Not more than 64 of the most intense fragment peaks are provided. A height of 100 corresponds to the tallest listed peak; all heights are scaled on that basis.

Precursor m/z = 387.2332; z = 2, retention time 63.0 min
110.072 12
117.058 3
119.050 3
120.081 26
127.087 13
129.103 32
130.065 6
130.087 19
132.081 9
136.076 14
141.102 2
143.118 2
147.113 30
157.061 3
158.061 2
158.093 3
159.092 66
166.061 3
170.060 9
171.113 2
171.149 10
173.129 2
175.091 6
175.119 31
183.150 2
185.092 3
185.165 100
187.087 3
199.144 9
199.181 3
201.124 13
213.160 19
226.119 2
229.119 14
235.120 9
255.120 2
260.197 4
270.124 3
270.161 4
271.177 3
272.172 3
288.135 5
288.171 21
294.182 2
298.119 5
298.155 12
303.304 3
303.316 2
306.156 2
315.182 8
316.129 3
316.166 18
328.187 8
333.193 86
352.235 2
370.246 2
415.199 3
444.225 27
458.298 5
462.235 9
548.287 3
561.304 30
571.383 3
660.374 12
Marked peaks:
y1 +K	147.113
y2 +L	260.197
y4 +PT	458.298
y5 +L	571.383
b3 +AML	316.166
y1-H2O	129.103
y1-NH3	130.087
b3-H2O	298.155
a2	175.091
a3	288.171
Peptide: AMLPTLK
Assignment confidence: 75%
Alternatives: nothing close
Observed mass: 772.452 Da

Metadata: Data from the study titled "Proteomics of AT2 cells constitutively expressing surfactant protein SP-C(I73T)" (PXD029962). Species: Mus musculus. The digesting enzyme was trypsin. Acquisition: HCD on Q Exactive HF.